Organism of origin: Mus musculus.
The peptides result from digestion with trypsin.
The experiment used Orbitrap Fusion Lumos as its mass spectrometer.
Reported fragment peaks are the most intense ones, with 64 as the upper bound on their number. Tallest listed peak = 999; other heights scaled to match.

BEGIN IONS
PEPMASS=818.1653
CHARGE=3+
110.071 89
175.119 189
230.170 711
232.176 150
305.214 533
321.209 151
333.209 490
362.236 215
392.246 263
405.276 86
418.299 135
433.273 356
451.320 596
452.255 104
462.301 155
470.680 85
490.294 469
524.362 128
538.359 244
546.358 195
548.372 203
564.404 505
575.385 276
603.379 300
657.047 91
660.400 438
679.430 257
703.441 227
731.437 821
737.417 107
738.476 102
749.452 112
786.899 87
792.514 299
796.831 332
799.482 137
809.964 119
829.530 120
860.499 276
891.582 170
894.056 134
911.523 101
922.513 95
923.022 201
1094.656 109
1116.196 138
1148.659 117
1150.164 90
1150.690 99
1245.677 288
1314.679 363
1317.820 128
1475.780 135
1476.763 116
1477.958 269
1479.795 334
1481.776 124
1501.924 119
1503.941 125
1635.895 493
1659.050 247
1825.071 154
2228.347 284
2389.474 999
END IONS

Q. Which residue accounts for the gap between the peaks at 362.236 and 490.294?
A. The distance between the peaks is 128.058, which fits the residue mass of glutamine (Q), 128.059.

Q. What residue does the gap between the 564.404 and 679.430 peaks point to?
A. The gap equals 115.026 and corresponds to aspartate (D), which has a residue mass of 115.027.

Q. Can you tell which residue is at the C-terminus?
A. K, that is, lysine.

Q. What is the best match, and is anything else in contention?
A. (tmtpro)-GQIGAPM(ox)PGK(tmtpro)VIDIK(tmtpro) - 99%

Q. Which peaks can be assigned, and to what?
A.
b(5)	731.437
y(1)	451.320
cleaved tag	305.214
y(2)	564.404
b(2)	490.294
b(4)	660.400
precursor-CH4SO 3+	796.831
b(3)	603.379
y(4)	792.514
a(3)	575.385
y(8)	1477.958
y(3)	679.430
a(5)	703.441
b(1)	362.236
y(5)	891.582
a(2)	462.301
b(13)-CH4SO	1825.071
b(7)-CH4SO	911.523

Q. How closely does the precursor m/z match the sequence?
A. Using the theoretical m/z of 818.1641, one obtains an error of +1.5 ppm.

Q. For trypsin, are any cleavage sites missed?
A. Yes: after K10 (1 in all).

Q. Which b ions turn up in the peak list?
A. b1, b2, b3, b4 and b5.